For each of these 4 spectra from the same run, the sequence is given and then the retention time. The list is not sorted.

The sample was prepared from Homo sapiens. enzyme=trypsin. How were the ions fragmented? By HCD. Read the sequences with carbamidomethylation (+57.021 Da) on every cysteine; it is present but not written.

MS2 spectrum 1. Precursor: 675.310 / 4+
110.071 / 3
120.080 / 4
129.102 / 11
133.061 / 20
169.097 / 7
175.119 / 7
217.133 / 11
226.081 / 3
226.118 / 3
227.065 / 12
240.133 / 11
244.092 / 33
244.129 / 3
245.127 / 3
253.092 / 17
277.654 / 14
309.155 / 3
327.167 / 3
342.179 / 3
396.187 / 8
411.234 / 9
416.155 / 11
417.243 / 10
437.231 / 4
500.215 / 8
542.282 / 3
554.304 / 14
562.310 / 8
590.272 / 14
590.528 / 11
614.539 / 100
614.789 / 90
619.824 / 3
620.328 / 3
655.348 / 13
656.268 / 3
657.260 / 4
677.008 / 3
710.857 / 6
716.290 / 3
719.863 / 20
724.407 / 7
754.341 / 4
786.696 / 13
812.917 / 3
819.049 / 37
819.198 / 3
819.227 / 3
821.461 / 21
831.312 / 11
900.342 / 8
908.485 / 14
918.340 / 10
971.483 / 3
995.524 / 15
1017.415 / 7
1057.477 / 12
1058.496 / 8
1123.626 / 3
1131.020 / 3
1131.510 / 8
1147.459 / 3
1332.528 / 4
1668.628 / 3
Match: DQPPFGDSDDSVEADKSSPGIHLER
Conf.: confident, 99%
Alternatives: -
Peak assignments: y23++++ 614.54; y23++++ M+1 614.79; y23+++ 819.05; b2 244.09; y7 821.46; y13++ 719.86; y9 995.52; y4++ 277.65; y8 908.49; y22++++ 590.27; y4 554.30; y12++ 655.35; y22+++ 786.70; b2-NH3 227.07; y20++ 1057.48; y22++++ M+1 590.53; internal PF-CO 217.13; y3 417.24; y7++ 411.23; y10++ 562.31; y6 724.41; y1 175.12; y13-H2O++ 710.86; y21+++ 754.34; y12+++ 437.23; imm. F 120.08; y21++ 1131.02; b2-H2O 226.08; imm. H 110.07; y10 1123.63; internal PF 245.13; y15++ 812.92; y15+++ 542.28; internal PPF 342.18; y11++ M+1 620.33; y11++ 619.82; internal QP 226.12; internal DK 244.13
RT (min): 41.8

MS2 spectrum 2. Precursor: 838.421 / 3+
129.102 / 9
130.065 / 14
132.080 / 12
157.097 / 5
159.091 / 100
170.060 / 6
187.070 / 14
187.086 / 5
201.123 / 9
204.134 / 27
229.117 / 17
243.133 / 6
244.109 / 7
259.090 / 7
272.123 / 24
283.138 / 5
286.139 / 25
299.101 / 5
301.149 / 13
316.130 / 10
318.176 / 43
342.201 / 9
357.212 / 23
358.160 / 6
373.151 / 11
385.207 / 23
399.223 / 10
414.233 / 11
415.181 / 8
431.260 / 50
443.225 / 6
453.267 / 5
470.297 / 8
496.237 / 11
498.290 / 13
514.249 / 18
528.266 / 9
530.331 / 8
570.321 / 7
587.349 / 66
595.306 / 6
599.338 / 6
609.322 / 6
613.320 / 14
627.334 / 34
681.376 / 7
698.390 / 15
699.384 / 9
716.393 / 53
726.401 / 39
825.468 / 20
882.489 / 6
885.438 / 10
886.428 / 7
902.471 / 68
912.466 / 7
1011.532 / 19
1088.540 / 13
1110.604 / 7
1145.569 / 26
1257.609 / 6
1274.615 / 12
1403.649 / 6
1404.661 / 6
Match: VGDIIEVVGEVEEGWWEGVLNGK
Conf.: confident, 99%
Alternatives: -
Peak assignments: imm. W 159.09; y8 902.47; y6 587.35; y7 716.39; y4 431.26; y3 318.18; b7 726.40; b6 627.33; y2 204.13; y10 1145.57; internal GDI 286.14; b3 272.12; b4 385.21; a4 357.21; b8 825.47; b10 1011.53; internal DI 229.12; internal GE 187.07; y3-NH3 301.15; y9 1088.54; b5 498.29; y11 1274.62; internal EGW 373.15; y4-NH3 414.23; internal WE 316.13; y8-NH3 885.44; internal GDII 399.22; internal DI-CO 201.12; a2 129.10; internal DII 342.20; internal GEVE 415.18; a5 470.30; y5 530.33; internal EE 259.09; b11 1110.60; y6-NH3 570.32; internal GW 244.11; a6 599.34; b9 882.49; y8-NH3++ 443.23; internal IE 243.13; b6-H2O 609.32; internal EVE 358.16; y12 M+1 1404.66; y12 1403.65; b2 157.10
RT (min): 62.8

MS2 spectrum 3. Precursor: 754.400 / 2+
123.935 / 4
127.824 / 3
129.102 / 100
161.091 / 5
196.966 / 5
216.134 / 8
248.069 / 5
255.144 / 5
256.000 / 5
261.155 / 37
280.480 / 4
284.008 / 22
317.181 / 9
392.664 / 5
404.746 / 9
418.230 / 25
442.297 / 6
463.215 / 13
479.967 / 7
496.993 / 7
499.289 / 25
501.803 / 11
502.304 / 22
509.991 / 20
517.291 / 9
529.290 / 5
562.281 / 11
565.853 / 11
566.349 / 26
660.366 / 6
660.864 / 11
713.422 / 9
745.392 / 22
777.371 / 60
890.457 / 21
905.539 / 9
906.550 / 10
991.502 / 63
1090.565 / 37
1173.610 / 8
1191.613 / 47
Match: TSKTVTISQVSDNK
Conf.: confident, 99%
Alternatives: -
Peak assignments: y1-H2O 129.10; y9 991.50; y7 777.37; y11 1191.61; y2 261.16; y10 1090.57; b4 418.23; b5-H2O 499.29; precursor-H2O++ 745.39; y8 890.46; y4 463.22; y5 562.28; b3 317.18; b7-H2O 713.42; b5 517.29; y11-H2O 1173.61; internal SK 216.13; y12++ 660.37; a2 161.09
RT (min): 31.5

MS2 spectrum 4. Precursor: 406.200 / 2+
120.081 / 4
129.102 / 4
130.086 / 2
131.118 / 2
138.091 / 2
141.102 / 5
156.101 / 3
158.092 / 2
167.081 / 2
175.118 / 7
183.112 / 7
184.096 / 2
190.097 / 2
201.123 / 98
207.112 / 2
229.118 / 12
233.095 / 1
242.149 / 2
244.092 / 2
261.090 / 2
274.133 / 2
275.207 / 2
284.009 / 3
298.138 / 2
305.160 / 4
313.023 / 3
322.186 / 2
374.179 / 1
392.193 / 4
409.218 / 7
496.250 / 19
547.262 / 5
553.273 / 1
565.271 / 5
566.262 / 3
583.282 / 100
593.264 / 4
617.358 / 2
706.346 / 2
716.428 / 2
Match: DLSSSFR
Conf.: confident, 99%
Alternatives: -
Peak assignments: y5 583.28; a2 201.12; y4 496.25; b2 229.12; y3 409.22; y1 175.12; y5-H2O 565.27; imm. F 120.08; y2-NH3 305.16; y3-NH3 392.19; y1-NH3 158.09; y2 322.19; b3-H2O 298.14
RT (min): 38.5